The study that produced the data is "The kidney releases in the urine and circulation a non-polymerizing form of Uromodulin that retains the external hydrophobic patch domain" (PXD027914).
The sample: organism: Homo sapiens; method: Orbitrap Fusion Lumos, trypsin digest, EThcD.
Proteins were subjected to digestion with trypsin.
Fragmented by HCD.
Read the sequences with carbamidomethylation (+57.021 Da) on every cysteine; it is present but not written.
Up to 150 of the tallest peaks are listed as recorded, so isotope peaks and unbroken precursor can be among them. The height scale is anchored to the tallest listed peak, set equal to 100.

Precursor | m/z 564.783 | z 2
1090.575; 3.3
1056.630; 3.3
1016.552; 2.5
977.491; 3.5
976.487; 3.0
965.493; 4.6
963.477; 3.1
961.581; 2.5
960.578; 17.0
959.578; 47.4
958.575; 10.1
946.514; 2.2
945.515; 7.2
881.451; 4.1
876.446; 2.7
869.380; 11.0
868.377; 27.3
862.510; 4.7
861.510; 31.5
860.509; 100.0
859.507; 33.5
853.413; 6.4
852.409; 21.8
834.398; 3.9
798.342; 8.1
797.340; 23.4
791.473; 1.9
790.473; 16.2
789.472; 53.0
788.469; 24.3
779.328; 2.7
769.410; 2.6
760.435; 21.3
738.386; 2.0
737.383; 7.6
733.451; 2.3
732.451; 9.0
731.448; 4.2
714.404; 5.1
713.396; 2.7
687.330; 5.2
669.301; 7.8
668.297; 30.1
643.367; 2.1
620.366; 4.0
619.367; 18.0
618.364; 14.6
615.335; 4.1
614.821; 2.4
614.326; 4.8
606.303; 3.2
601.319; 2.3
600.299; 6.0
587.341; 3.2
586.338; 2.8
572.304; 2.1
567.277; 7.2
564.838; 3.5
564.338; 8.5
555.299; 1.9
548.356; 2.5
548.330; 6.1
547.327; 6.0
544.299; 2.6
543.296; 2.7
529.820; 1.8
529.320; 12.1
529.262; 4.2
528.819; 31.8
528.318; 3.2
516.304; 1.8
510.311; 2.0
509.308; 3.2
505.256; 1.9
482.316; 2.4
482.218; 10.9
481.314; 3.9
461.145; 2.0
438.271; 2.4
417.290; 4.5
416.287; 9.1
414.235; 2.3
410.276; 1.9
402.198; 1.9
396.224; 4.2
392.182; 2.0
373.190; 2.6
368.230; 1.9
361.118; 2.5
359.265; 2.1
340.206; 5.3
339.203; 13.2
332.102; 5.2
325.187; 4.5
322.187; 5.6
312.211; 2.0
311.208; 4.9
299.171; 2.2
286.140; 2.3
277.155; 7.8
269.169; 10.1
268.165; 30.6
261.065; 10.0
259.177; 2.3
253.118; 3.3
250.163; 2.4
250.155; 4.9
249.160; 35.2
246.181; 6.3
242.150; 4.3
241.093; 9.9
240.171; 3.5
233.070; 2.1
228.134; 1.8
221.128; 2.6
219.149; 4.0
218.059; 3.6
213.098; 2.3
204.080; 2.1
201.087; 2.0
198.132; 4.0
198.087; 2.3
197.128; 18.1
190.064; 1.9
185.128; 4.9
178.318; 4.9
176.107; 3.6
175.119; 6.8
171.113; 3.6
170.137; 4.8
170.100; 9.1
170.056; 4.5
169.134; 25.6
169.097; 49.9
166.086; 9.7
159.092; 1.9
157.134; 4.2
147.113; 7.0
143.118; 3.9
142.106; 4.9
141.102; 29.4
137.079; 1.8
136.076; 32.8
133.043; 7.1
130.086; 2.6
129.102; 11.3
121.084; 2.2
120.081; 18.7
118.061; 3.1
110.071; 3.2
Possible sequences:
* YLDGLKDASF, 0.90
Mods: none
Elemental formula: C52H77N11O17
Monoisotopic mass: 1127.5499 Da
Cleavages seen: 6 of 9
Observed mass: 1127.551 Da
Order not shown by the fragments: G4-L5, K6-A8
Interpreted peaks: y1 at 166.086 | y2 at 253.118 | y5 at 567.277 | y7 at 737.383 | y8 at 852.409 | y9 at 965.493 | b2 at 277.155 | b3 at 392.182 | b8 at 876.446 | b9 at 963.477 | y8-H2O at 834.398 | a2 at 249.160 | imm. F at 120.081 | imm. Y at 136.076 | imm. F 13C at 121.084 | imm. Y 13C at 137.079 | a2 13C at 250.163 | y7 13C at 738.386 | y8 13C at 853.413
Likely co-fragmented peptide: FTTIHIQELTCVAR [z=3] - y1 at 175.119 | y4 at 505.256 | y5 at 606.303 | b6 at 713.396 | y8 at 976.487